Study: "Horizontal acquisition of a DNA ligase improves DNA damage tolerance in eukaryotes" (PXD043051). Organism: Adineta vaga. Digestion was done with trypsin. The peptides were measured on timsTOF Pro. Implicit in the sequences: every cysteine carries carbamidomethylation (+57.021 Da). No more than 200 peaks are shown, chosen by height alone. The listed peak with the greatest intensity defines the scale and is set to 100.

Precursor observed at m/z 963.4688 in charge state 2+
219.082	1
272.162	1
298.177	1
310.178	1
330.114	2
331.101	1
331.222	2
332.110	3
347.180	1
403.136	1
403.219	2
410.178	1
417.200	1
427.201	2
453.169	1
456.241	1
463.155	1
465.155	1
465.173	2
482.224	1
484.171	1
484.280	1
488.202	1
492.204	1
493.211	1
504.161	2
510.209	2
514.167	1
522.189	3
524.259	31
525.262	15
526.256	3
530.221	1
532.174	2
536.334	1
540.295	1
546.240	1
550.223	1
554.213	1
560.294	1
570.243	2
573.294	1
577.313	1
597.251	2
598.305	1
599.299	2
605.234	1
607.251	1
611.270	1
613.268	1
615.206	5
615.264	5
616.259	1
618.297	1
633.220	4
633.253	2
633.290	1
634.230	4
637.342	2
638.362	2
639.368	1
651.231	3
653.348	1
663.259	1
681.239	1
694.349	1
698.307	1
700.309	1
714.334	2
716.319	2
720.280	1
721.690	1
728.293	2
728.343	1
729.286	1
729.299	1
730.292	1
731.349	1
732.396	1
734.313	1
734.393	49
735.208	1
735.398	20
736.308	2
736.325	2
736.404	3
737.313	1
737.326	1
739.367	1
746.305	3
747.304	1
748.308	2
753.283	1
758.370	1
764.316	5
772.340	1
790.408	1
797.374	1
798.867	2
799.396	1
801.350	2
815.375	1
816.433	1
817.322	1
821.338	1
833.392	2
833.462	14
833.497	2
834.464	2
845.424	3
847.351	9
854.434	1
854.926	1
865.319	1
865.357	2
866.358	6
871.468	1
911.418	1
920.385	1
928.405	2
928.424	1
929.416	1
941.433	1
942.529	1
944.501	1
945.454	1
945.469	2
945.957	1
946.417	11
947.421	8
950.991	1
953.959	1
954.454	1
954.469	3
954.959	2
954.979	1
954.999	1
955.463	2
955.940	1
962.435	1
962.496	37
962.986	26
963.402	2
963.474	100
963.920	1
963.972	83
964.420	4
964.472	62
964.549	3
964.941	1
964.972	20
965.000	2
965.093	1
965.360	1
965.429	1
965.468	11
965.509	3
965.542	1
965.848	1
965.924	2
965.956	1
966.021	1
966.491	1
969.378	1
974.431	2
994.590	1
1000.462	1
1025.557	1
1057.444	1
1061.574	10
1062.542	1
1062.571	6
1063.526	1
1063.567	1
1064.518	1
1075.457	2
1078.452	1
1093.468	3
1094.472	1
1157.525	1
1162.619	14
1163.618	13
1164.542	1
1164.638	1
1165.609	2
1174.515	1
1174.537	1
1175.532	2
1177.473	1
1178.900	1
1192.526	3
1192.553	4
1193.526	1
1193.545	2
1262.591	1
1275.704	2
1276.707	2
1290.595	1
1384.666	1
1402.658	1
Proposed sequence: MSEDSTLTVEVPIPHDR (99%)
Error: +1.6 ppm
Backbone bonds with an ion: 10 of 16
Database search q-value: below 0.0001
Measured neutral mass: 1924.923 Da
Residues whose order the peaks leave open: M1-S2, E3-D4, S5-T6, V9-E10, H15-R17
Peak assignments: y3 (427.201) | y4 (524.259) | y5 (637.342) | y6 (734.393) | y7 (833.462) | y9 (1061.574) | y10 (1162.619) | y11 (1275.704) | y11^2+ (638.362) | y13^2+ (732.396) | y15^2+ (854.434) | b2 (219.082) | b4 (463.155) | b6 (651.231) | b7 (764.316) | b8 (865.357) | b10 (1093.468) | b11 (1192.553) | b13 (1402.658) | y3-17 (410.178) | y7-17 (816.433) | y8-18 (944.501) | y8-17 (945.469) | y10-17^2+ (573.294) | y15-18^2+ (845.424) | b3-18 (330.114) | b5-18 (532.174) | b6-18 (633.220) | b7-18 (746.305) | b8-18 (847.351) | b9-18 (946.417) | b10-18 (1075.457) | b11-18 (1174.537) | b13-18 (1384.666) | a11 (1164.542) | precursor-18^2+ (954.469) | precursor^2+ (963.474) | internal SED (332.110) | internal STLT (403.219) | internal DSTL (417.200) | y4 13C (525.262) | y6 13C (735.398) | y6 13C2 (736.404) | b7-18 13C (747.304) | y7 13C (834.464) | b9-18 13C (947.421) | precursor-18^2+ 13C (954.979) | precursor^2+ 13C (963.972) | precursor^2+ 13C2 (964.472) | precursor^2+ 13C3 (964.972) | y9 13C (1062.571) | y9 13C2 (1063.567) | b10 13C (1094.472) | y10 13C (1163.618) | y11 13C (1276.707)